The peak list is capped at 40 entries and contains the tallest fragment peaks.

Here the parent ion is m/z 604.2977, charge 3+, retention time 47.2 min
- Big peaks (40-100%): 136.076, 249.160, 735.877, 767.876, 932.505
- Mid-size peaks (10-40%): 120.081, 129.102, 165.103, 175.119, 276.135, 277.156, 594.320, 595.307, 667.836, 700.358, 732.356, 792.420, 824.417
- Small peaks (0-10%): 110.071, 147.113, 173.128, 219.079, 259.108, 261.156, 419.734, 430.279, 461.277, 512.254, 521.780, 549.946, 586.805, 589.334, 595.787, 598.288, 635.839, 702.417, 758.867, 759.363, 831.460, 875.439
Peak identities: 110.071 [immonium H]; 136.076 [immonium Y]; 175.119 [y1+]; 249.160 [a2+]; 277.156 [b2+]; 419.734 [y7++]; 430.279 [y4+]; 512.254 [y13+++]; 549.946 [y14+++]; 594.320 [y10++]; 635.839 [y11-CH4SO++]; 667.836 [y11++]; 700.358 [y12-CH4SO++]; 732.356 [y12++]; 735.877 [y13-CH4SO++]; 758.867 [y13-H2O++]; 759.363 [y13-NH3++]; 767.876 [y13++]; 792.420 [y14-CH4SO++]; 824.417 [y14++]
ID: YLAEM[Oxidation]SYVHRDLAAR (prob. 90%)
Chemical formula: C79H123N23O24S; Matched intensity: 66%; Protein match: Ephrin type-B receptor 4 (EPHB4, P54760); Stretches of unproven order: S6-V8, H9-D11, L12-A14

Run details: The sample was taken from Homo sapiens. Sample conditions: material: cultured breast cancer cells. Proteolysis: trypsin. Fragmentation was carried out by HCD.